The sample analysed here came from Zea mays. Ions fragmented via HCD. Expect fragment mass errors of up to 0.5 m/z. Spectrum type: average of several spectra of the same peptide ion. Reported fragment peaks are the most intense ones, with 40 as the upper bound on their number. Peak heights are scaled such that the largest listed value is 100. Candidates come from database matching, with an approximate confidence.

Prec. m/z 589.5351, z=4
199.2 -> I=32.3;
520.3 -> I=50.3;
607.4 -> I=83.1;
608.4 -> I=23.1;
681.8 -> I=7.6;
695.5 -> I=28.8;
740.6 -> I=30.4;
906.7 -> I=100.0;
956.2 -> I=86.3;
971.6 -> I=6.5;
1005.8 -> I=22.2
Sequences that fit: {"TPFVVFQGHRPMYTSSDETR": "90%"}
Modified residues: none; Molecular formula: C104H155N29O32S; Calculated mass: 2354.1114 Da; Bonds covered: 7 of 19; Stretches of unproven order: T1-P2, F6-G8, H9-S15, D17-R20
Fragment ions: {"b2": 199.2, "y4": 520.3, "y5": 607.4, "y5 isotope": 608.4, "y12 2+": 740.6, "y15 2+": 906.7, "y16 2+": 956.2, "y17 2+": 1005.8}